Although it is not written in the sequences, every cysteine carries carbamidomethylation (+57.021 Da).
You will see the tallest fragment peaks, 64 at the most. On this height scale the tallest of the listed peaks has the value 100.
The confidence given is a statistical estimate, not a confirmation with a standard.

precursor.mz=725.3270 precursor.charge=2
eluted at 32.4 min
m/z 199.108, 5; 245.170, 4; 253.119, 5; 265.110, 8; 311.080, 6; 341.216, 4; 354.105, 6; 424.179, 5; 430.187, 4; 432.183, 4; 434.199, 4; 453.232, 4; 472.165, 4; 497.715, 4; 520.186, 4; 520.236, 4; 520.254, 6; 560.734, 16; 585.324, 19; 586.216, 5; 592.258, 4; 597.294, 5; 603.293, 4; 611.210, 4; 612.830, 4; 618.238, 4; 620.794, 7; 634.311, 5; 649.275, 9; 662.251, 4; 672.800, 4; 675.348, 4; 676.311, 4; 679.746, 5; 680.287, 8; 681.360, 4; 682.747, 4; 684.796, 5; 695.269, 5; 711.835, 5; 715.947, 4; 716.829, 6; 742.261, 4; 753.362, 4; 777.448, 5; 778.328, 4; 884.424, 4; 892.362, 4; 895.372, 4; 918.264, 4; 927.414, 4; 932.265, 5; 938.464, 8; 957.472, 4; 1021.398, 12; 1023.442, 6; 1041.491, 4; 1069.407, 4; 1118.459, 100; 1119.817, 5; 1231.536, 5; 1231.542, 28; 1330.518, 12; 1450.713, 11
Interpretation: AFIPENEEEESR (0.99)
Error: -1.7 ppm
Observed mass: 1448.639 Da
Order not fixed by the main ion series: A1-F2, N6-E7, E9-R12
Ions assigned:
520.236: y4
649.275: y5
892.362: y7
1021.398: y8
1118.459: y9
1231.542: y10

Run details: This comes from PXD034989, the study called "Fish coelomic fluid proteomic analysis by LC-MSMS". Digestion: trypsin. Instrument of acquisition: timsTOF Pro.